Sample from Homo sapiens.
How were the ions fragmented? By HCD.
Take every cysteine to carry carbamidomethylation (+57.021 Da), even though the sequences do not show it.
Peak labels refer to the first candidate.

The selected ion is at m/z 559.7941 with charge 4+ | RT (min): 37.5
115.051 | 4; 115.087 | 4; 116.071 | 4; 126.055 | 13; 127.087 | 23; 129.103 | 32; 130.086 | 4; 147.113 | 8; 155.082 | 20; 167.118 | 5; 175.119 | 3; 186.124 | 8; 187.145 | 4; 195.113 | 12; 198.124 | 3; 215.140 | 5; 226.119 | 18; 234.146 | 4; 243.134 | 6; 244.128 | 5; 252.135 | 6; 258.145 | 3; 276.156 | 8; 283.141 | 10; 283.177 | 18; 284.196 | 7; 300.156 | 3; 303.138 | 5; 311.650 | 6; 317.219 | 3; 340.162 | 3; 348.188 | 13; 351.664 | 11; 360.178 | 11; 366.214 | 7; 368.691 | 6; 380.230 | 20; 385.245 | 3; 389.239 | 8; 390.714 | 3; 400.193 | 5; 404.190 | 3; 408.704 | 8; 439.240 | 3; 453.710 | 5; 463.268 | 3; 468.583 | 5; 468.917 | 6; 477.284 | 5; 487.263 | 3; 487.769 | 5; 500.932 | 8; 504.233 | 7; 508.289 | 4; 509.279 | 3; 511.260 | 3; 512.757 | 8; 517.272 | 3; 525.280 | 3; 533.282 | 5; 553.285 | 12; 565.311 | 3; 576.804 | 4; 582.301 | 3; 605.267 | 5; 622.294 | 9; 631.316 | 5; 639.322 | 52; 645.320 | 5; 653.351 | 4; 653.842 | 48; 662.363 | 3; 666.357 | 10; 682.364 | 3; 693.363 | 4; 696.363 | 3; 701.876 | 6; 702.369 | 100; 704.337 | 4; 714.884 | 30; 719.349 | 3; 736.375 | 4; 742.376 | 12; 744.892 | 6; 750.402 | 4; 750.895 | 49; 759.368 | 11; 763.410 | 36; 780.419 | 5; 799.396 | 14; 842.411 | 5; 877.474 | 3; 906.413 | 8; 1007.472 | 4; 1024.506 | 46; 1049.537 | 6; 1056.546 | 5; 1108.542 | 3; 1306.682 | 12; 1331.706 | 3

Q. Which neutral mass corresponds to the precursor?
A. That works out to 2235.147 Da: (m/z − 1.00728) × 4.

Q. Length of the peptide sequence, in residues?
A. Its length is 24 residues.

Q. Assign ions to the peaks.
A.
147.113 y1
234.146 y2
348.188 y4
645.320 y7
742.376 y8
799.396 y9
1024.506 y11
512.757 y11 2+
576.804 y12 2+
1306.682 y14
653.842 y14 2+
702.369 y15 2+
468.583 y15 3+
750.895 y16 2+
500.932 y16 3+
533.282 y17 3+
115.051 b2
582.301 b6
639.322 b7
736.375 b8
368.691 b8 2+
129.103 y1-H2O
130.086 y1-NH3
1007.472 y11-NH3
693.363 y15-H2O 2+
340.162 b4-NH3
283.141 b6-NH3 2+
622.294 b7-NH3
311.650 b7-NH3 2+
719.349 b8-NH3
360.178 b8-NH3 2+
408.704 b9-NH3 2+
127.087 int(GP-CO)
155.082 int(GP)
167.118 int(PP-CO)
186.124 int(GK)
195.113 int(PP)
198.124 int(PQ-CO)
226.119 int(PQ)
252.135 int(GPP)
283.177 int(PGK)
380.230 int(PPGK)
477.284 int(PPPGK)
508.289 int(PGKPQ)
565.311 int(PGKPQG)
468.917 y15 3+ 13C

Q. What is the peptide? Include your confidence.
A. GGNKPQGPPPPGKPQGPPAQ(deam)GGSK
Probability: 99%
Close rivals: nothing close

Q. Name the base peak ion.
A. What appears at m/z 702.369 is y15 2+, namely the last 15 residues (PPGKPQGPPAQGGSK), charge 2+.

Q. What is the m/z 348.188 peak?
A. The peak at m/z 348.188 is assigned to y4, which represents the last 4 residues (GGSK), charge 1+.

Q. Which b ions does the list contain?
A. b2, b6, b7 and b8.